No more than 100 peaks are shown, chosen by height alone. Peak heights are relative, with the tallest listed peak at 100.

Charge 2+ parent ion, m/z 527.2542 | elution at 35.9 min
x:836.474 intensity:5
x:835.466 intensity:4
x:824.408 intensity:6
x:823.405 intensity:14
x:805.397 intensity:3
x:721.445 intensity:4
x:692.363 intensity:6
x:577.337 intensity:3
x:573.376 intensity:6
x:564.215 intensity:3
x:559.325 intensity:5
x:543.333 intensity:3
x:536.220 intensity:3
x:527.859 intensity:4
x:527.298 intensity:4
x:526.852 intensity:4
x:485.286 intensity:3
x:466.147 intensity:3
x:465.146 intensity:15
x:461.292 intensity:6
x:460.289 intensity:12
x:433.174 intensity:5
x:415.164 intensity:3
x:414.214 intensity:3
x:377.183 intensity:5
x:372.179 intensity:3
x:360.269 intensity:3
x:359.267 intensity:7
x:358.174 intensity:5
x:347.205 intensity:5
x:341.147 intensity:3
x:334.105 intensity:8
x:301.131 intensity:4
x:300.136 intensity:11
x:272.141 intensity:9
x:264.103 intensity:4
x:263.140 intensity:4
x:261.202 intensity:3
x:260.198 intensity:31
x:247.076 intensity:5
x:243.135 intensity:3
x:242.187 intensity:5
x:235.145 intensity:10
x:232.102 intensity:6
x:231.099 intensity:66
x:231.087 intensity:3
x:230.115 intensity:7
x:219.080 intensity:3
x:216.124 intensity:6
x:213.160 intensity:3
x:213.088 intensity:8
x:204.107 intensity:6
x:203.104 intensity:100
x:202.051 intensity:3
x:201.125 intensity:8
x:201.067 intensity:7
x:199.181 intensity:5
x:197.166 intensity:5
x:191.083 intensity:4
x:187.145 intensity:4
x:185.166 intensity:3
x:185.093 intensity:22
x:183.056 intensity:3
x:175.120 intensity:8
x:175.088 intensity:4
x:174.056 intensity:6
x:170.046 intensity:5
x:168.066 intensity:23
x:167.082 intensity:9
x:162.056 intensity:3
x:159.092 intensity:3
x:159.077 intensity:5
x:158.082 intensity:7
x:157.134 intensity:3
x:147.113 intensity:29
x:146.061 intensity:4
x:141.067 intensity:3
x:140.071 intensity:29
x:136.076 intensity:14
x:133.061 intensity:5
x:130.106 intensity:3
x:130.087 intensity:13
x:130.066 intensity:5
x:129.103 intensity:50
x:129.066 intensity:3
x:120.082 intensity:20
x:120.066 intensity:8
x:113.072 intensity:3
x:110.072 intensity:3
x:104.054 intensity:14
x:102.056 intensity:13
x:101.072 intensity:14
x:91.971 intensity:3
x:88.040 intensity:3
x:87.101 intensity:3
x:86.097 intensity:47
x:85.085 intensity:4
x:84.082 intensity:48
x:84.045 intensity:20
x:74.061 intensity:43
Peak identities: 147.113 (y1 +K), 260.198 (y2 +L), 359.267 (y3 +V), 577.337 (y4 +W(diox)), 692.363 (y5 +D), 823.405 (y6 +M), 231.099 (b2 +TE), 129.103 (y1-H2O), 130.087 (y1-NH3), 242.187 (y2-H2O), 559.325 (y4-H2O), 805.397 (y6-H2O), 213.088 (b2-H2O), 74.061 (a1), 203.104 (a2), 433.174 (int DW(diox)V), 465.146 (int MDW(diox)), 564.215 (int MDW(diox)V), 84.045 (immonium E-H2O), 84.082 (immonium K-NH3), 86.097 (immonium L/I), 88.040 (immonium D), 102.056 (immonium E), 104.054 (immonium M), 159.092 (immonium W), 85.085 (immonium K-NH3 isotope), 87.101 (immonium L/I isotope), 130.106 (y1-H2O isotope), 204.107 (a2 isotope), 232.102 (b2 isotope), 261.202 (y2 isotope), 360.269 (y3 isotope), 466.147 (int MDW(diox) isotope), 824.408 (y6 isotope)
Putative peptide: TEMDW(diox)VLK
Confidence in the match: 0.90
Other candidates: -
Chemical formula: C46H72N10O16S | From protein: Heterogeneous nuclear ribonucleoprotein F (HNRNPF, P52597) | Residues: 91-98 | Protein's organism: Homo sapiens

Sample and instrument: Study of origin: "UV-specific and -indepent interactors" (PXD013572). The sample was prepared from Homo sapiens. Sample conditions: strain: U2OS Flp-In/T-REx; material: cells, chromatin-enriched fraction; treatment: UV-C irradiation; dose: 20 J/m2; time: 1 h after UV; medium: DMEM with 10% fetal bovine serum. The proteins had been digested by trypsin. Spectra were recorded on Q Exactive using HCD fragmentation.